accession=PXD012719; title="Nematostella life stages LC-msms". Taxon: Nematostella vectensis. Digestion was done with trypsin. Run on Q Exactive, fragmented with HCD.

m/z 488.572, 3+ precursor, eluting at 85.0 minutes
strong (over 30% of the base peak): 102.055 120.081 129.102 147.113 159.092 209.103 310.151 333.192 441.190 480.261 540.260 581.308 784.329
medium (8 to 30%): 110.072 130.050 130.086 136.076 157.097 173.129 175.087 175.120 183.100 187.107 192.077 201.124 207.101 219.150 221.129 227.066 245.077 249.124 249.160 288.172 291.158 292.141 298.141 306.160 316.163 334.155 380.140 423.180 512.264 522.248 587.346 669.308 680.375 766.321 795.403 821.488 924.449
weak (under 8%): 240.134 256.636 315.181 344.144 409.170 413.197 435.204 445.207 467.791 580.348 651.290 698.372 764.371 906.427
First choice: AHTMVEDVTFWK (very high, 99%)
Modifications: none
Protein: Clathrin heavy chain (NEMVEDRAFT_v1g163153, A7RVC0)
Location: 101-112
Observed mass: 1462.694 Da
Assignments: immonium E = 102.055, immonium H = 110.072, immonium F = 120.081, y1-H2O+ = 129.102, y1-NH3+ = 130.086, y1+ = 147.113, immonium W = 159.092, internal-VT-CO = 173.129, internal-VT = 201.124, b2+ = 209.103, internal-TF-CO = 221.129, internal-ED-H2O = 227.066, internal-ED = 245.077, internal-TF = 249.124, y4++ = 291.158, b3-H2O+ = 292.141, internal-FW-CO = 306.160, b3+ = 310.151, y2-H2O+ = 315.181, y2-NH3+ = 316.163, y2+ = 333.192, internal-FW = 334.155, internal-VED = 344.144, a4+ = 413.197, b4-H2O+ = 423.180, internal-TFW = 435.204, b4+ = 441.190, y3+ = 480.261, y8++ = 512.264, b5-H2O+ = 522.248, b5+ = 540.260, y4+ = 581.308, b6-H2O+ = 651.290, b6+ = 669.308, y5+ = 680.375, b7-H2O+ = 766.321, b7+ = 784.329, y6+ = 795.403, y7-H2O+ = 906.427, y7+ = 924.449